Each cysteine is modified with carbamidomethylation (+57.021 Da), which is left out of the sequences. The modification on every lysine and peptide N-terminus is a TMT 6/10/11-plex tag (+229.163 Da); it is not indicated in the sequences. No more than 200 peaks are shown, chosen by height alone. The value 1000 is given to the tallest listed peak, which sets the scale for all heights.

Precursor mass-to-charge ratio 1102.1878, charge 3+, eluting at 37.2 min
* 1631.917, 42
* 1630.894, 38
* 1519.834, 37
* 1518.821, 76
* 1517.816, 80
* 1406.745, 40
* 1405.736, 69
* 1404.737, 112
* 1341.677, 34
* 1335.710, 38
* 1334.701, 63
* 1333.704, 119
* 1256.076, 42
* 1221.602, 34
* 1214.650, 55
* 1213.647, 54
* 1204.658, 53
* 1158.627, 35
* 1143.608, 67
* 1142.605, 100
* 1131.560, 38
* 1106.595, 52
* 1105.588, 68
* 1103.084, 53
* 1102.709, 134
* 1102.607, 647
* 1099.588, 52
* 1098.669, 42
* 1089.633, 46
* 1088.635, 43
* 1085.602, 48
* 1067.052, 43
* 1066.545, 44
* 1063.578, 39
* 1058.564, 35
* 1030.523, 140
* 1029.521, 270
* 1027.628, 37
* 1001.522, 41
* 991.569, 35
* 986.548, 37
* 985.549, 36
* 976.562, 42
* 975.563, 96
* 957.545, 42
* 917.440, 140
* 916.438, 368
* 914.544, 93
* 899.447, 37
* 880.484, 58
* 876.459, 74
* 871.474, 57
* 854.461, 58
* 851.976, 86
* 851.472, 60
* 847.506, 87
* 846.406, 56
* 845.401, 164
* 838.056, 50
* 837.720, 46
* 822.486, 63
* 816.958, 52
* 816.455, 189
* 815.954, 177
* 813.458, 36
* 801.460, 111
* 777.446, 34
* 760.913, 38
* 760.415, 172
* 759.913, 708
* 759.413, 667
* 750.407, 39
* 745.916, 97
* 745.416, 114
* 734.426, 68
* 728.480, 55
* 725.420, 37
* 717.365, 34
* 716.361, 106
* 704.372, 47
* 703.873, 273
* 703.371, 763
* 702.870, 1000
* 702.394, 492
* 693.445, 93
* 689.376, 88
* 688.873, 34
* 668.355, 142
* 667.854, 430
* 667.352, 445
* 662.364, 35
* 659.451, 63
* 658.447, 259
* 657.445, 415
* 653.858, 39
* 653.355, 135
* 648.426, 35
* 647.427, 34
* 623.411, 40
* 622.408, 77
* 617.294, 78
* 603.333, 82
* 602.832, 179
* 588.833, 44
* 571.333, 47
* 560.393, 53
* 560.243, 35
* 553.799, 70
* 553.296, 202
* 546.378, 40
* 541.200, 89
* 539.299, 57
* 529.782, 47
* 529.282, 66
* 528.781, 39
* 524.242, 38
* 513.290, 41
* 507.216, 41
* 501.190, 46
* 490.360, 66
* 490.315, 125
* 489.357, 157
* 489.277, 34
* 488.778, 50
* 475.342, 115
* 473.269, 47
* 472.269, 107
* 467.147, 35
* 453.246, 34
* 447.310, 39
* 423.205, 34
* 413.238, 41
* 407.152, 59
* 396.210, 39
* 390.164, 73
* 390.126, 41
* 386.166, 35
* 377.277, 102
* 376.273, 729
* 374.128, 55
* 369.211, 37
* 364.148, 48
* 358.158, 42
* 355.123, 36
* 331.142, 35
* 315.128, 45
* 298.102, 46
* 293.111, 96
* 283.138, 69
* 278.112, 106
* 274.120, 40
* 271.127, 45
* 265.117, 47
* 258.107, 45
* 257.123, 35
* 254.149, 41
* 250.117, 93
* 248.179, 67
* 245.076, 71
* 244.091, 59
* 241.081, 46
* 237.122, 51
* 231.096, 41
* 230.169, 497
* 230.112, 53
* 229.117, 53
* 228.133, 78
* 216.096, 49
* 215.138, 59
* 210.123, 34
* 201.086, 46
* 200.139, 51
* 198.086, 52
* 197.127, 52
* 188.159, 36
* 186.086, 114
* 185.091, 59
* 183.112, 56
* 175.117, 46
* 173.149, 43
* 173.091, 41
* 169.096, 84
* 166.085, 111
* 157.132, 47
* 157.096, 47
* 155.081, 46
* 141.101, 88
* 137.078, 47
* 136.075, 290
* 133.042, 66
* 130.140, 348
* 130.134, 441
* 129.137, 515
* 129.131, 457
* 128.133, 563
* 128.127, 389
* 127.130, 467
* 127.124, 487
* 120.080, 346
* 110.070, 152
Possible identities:
1) MKEEEVEALLAGQEDSNGCINYEAF [0.90]
Modified residues: only the fixed ones
Formula: C136[13C]8H224N32[15N]2O50S2
Precursor error: -8.0 ppm
Share of listed intensity explained: 53%
Bonds covered: 11 of 24
Measured neutral mass: 3303.542 Da
Specificity: one end was not made by the enzyme
Order not shown by the fragments: M1-E3, G12-E23
Fragment ions: 120.08 = F immonium, 127.12 = tag reporter, 127.13 = tag reporter, 128.13 = tag reporter, 128.13 = tag reporter, 129.13 = tag reporter, 129.14 = tag reporter, 130.13 = tag reporter, 130.14 = tag reporter, 133.04 = C(cam) immonium, 136.08 = Y immonium, 137.08 = Y immonium+i, 166.09 = y1, 230.17 = intact tag, 237.12 = y2, 257.12 = internal AGQ, 315.13 = internal GQE, 331.14 = internal GCI, 358.16 = internal EEV, 364.15 = internal YEA, 374.13 = internal DSNG, 386.17 = internal AGQE, 407.15 = internal NYE, 413.24 = internal VEAL, 488.78 = b4^2, 489.28 = b4^2+i, 553.30 = b5^2, 553.80 = b5^2+i, 602.83 = b6^2, 603.33 = b6^2+i, 667.35 = b7^2, 667.85 = b7^2+i, 668.36 = b7^2+2i, 702.87 = b8^2, 703.37 = b8^2+i, 703.87 = b8^2+2i, 704.37 = b8^2+3i, 750.41 = b9-H2O^2, 759.41 = b9^2, 759.91 = b9^2+i, 760.42 = b9^2+2i, 760.91 = b9^2+3i, 815.95 = b10^2, 816.46 = b10^2+i, 816.96 = b10^2+2i, 847.51 = b3, 851.47 = b11^2, 851.98 = b11^2+i, 871.47 = b12-NH3^2, 1105.59 = b5, 1106.60 = b5+i, 1204.66 = b6, 1333.70 = b7, 1334.70 = b7+i, 1335.71 = b7+2i, 1404.74 = b8, 1405.74 = b8+i, 1406.75 = b8+2i, 1517.82 = b9, 1518.82 = b9+i, 1519.83 = b9+2i, 1630.89 = b10

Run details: Cleavage enzyme: trypsin. Fragmentation by HCD.